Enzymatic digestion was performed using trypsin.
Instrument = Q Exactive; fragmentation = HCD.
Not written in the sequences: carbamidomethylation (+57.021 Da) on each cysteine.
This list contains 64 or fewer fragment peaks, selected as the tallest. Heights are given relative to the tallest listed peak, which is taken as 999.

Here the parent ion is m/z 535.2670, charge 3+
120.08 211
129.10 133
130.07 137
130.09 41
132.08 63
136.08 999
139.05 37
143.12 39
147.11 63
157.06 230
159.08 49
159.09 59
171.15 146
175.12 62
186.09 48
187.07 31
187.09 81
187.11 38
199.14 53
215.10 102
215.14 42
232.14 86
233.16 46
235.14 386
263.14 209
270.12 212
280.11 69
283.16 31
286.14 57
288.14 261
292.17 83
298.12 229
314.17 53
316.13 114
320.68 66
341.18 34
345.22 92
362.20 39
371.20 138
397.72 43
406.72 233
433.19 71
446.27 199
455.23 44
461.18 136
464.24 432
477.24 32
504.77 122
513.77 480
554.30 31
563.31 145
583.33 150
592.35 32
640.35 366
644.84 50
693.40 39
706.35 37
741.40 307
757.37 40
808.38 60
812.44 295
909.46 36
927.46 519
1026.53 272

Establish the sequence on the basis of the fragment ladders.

The precursor at m/z 535.2670, charge 3+, has a neutral mass of 1602.779 Da.

Stepping through the y ions from the C-terminus, beginning from water plus a proton (19.018):
y1 175.12: +156.10 = R
y2 232.14: +57.02 = G
y3 345.22: +113.08 = L/I
y4 446.27: +101.05 = T
y5 583.33: +137.06 = H
y6 640.35: +57.02 = G
y7 741.40: +101.05 = T
y8 812.44: +71.04 = A
y9 927.46: +115.02 = D
y10 1026.53: +99.07 = V
From the final y ion to the whole peptide (MH+): 577.26 = a gap, left open

Reading, N- to C-terminus: (577.26 Da)VDATGHTLGR (unresolved stretches are given as masses). I and L are not distinguished.

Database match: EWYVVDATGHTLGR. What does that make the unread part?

- EWYV: calculated 577.254, observed 577.26
Calculated mass 1602.779 Da; observed 1602.779 Da.

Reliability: 0.99
Marked peaks: immonium Y (136.08), TG internal (159.08), immonium W (159.09), VV-CO internal (171.15), y1+ (175.12), DA internal (187.07), VD-CO internal (187.11), VV internal (199.14), VD internal (215.10), TL internal (215.14), y2+ (232.14), YV-CO internal (235.14), YV internal (263.14), y5-H2O++ (283.16), VDA internal (286.14), a2+ (288.14), y5++ (292.17), b2-H2O+ (298.12), VVD internal (314.17), b2+ (316.13), y6++ (320.68), y3+ (345.22), y7-H2O++ (362.20), y7++ (371.20), y8-H2O++ (397.72), y8++ (406.72), y4+ (446.27), y9-H2O++ (455.23), b3-H2O+ (461.18), y9++ (464.24), y10-H2O++ (504.77), y10++ (513.77), y11-H2O++ (554.30), y11++ (563.31), y5+ (583.33), y6+ (640.35), y12++ (644.84), y7+ (741.40), y8+ (812.44), y9-H2O+ (909.46), y9+ (927.46), y10+ (1026.53)